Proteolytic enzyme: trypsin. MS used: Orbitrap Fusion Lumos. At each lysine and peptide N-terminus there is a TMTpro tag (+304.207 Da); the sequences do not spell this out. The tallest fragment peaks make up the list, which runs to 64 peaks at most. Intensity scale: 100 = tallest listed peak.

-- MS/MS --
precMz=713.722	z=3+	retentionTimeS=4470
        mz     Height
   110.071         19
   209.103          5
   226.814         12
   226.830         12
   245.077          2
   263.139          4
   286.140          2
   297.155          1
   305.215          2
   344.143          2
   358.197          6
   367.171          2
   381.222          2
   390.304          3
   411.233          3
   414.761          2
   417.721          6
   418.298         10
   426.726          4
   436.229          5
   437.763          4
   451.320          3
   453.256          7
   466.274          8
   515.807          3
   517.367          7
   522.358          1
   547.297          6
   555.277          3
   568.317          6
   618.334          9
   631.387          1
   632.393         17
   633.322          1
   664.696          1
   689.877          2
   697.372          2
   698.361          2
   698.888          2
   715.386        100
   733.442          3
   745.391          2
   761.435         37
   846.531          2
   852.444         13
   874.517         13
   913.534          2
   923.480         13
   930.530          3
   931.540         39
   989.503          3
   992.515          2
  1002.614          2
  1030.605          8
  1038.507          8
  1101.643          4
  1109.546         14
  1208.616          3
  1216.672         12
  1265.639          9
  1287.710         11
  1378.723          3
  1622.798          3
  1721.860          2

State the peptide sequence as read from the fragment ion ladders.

The neutral mass calculated from the precursor m/z 713.722 and charge 3+ is 2138.144 Da.

y ladder as read from the C-terminus, with water plus a proton (19.018) as the base:
y2 263.139: +244.121 = a mass that would fit F + P, or L/I + M
y? 547.297: +284.158 = a mass that would fit Q + R
y? 618.334: +71.037 = A
y? 715.386: +97.052 = P
y? 852.444: +137.058 = H
y? 923.480: +71.036 = A
y? 1038.507: +115.027 = D
y? 1109.546: +71.039 = A
y? 1208.616: +99.070 = V
y? 1265.639: +57.023 = G
y? 1378.723: +113.084 = L/I
y? 1622.798: +244.075 = a mass that would fit D + E, or M(+15.99) + P
y? 1721.860: +99.062 = V
From the end of the y ladder to the whole peptide (MH+): 417.29 = L/I with the terminal +304.21

b series, N-terminal end first, starting from the mass of a proton (1.007):
b1 418.298: +417.291 = L/I with the terminal +304.21
b2 517.367: +99.069 = V
b3 632.393: +115.026 = D
b4 761.435: +129.042 = E
b5 874.517: +113.082 = L/I
b6 931.540: +57.023 = G
b7 1030.605: +99.065 = V
b8 1101.643: +71.038 = A
b9 1216.672: +115.029 = D
b10 1287.710: +71.038 = A

Putting the steps together: LVDELGVADAHPA{284.158}{244.121}. This is not a full sequence. Read L as L or I.

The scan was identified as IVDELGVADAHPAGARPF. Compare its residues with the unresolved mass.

- GAR: calculated 284.160, observed 284.158
- PF: calculated 244.121, observed 244.121
Its calculated mass is 2138.144 Da, and the precursor gives 2138.144.

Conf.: very high, 99%
Assigned peaks: 715.39 [y7] | 931.54 [b6] | 761.44 [b4] | 110.07 [immonium H] | 632.39 [b3] | 1109.55 [y11] | 852.44 [y8] | 874.52 [b5] | 923.48 [y9] | 1216.67 [b9] | 1287.71 [b10] | 418.30 [b1] | 1265.64 [y13] | 618.33 [y6] | 1030.61 [b7] | 1038.51 [y10] | 453.26 [internal PAGAR] | 517.37 [b2] | 358.20 [y7++] | 547.30 [y5] | 209.10 [internal AH] | 263.14 [y2] | 426.73 [y8++] | 1101.64 [b8] | 1208.62 [y12] | 390.30 [a1] | 1378.72 [y14] | 733.44 [a4] | 1622.80 [y16] | 555.28 [y11++] | 305.22 [cleaved tag] | 344.14 [internal VDE] | 286.14 [internal VAD] | 1721.86 [y17] | 698.36 [y7-NH3] | 245.08 [internal DE] | 1002.61 [a7] | 913.53 [b6-H2O] | 297.16 [internal PAGA] | 633.32 [y13++]